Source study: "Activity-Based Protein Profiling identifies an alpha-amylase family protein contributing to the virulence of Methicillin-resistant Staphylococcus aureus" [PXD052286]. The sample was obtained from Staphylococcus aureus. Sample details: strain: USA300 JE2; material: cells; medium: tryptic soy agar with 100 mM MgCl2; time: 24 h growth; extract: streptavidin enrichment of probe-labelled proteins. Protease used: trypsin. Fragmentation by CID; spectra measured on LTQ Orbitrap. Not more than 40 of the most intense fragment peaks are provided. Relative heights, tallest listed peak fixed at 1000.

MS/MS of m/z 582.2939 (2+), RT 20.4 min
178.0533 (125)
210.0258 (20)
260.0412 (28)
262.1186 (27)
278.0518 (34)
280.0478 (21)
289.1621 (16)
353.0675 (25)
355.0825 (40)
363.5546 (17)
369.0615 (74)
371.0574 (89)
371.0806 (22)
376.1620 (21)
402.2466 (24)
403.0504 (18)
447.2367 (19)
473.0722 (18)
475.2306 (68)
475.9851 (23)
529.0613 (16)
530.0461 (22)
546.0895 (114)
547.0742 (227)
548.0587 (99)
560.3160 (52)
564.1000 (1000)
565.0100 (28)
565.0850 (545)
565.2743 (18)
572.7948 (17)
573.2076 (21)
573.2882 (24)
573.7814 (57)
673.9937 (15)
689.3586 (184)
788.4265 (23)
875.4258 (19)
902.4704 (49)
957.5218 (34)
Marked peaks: 289.1621 y2 +NR | 402.2466 y3 +I | 560.3160 y5 +SA | 689.3586 y6 +E | 788.4265 y7 +V | 902.4704 y8 +N | 262.1186 b2 +FN | 376.1620 b3 +N | 475.2306 b4 +V | 875.4258 b8 | 447.2367 a4 | 573.2882 precursor-H2O^2 | 573.7814 precursor-NH3^2
Possible peptides:
  FNNVESAINR (99%)
Modified residues: none; Monoisotopic mass: 1162.5731 Da; Source protein: Dihydropteroate synthase (folP, A0A0Y9D4D5); Position in protein: 23-32; Taxon: Staphylococcus aureus; Observed mass: 1162.573 Da